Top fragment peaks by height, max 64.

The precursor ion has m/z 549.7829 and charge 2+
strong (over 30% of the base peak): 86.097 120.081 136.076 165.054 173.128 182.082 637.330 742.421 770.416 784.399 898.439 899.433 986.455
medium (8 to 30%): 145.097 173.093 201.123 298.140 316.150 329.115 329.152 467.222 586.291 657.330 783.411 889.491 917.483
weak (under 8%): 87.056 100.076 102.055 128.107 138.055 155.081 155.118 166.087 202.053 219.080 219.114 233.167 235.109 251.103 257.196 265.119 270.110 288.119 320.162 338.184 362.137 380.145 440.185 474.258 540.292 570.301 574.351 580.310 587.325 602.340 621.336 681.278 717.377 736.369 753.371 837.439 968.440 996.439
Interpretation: SIDNRALFY (99%)
Monoisotopic mass: 1097.5506 Da
Error: +0.6 ppm
Explained intensity: 63%
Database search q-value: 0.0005
Protein: Polyadenylate-binding protein 5 (PABPC5, Q96DU9)
Position in protein: 116-124
Species: Homo sapiens
Measured neutral mass: 1097.551 Da
Peak assignments: 86.097 Imm-L/I, 173.128 a2, 120.081 Imm-F, 770.416 b7, 898.439 y7, 182.082 y1, 136.076 Imm-Y, 742.421 a7, 917.483 b8, 783.411 y6, 657.330 b6, 201.123 b2, 889.491 a8, 329.152 y2, 298.140 b3-18, 316.150 b3, 586.291 b5, 87.056 Imm-N, 320.162 b6-18^2
Likely also present: LSDFGLERY, 2+, precursor 550.28. Ions: 338.184 y2, 467.222 y3, 580.310 y4, 637.330 y5, 784.399 y6, 986.455 y8

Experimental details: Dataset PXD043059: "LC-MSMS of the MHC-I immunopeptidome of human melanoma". organism=Homo sapiens. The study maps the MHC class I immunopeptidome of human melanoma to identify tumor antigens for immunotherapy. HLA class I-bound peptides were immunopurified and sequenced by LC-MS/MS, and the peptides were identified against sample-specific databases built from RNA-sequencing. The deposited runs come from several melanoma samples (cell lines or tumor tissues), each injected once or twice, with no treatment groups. Recorded for this sample: extract: MHC class I immunoprecipitated peptides. Which protease was used? None; the peptides were measured undigested. Recorded on orbitrap.